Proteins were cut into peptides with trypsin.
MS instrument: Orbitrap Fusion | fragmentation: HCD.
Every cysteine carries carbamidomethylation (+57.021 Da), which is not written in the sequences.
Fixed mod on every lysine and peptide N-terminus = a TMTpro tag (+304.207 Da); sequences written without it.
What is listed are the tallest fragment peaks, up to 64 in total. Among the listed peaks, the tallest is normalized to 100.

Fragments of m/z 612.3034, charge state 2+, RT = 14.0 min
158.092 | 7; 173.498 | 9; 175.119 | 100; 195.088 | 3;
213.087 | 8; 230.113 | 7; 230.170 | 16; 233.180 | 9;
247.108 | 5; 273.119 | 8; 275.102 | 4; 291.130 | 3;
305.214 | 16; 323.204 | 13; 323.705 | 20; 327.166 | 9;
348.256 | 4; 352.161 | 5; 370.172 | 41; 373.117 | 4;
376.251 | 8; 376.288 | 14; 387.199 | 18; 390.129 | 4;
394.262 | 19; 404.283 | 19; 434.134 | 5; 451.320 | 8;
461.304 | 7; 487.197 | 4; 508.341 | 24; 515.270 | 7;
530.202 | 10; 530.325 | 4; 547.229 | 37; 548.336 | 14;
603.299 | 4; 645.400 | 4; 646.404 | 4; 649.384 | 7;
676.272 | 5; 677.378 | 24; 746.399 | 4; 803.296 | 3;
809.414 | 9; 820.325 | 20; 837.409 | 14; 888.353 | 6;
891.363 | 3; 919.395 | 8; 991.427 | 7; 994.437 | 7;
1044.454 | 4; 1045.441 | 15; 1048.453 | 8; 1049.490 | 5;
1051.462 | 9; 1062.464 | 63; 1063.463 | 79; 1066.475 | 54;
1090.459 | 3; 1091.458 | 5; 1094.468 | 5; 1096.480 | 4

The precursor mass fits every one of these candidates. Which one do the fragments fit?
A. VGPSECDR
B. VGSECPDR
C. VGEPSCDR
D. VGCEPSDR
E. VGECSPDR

Best fit: B

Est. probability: 0.99
Labelled peaks: y1 at 175.119, y3 at 387.199, y4 at 547.229, y5 at 676.272, y7 at 820.325, b1 at 404.283, b2 at 461.304, b3 at 548.336, b4 at 677.378, b5 at 837.409, b7 at 1049.490, y1-NH3 at 158.092, y2-NH3 at 273.119, y3-NH3 at 370.172, y4-NH3 at 530.202, y7-NH3 at 803.296, b3-H2O at 530.325, a1 at 376.288, a4 at 649.384, a5 at 809.414, precursor-H2O 2+ at 603.299, int. PD at 213.087, int. CPD at 373.117, int. GSEC at 434.134, whole tag at 305.214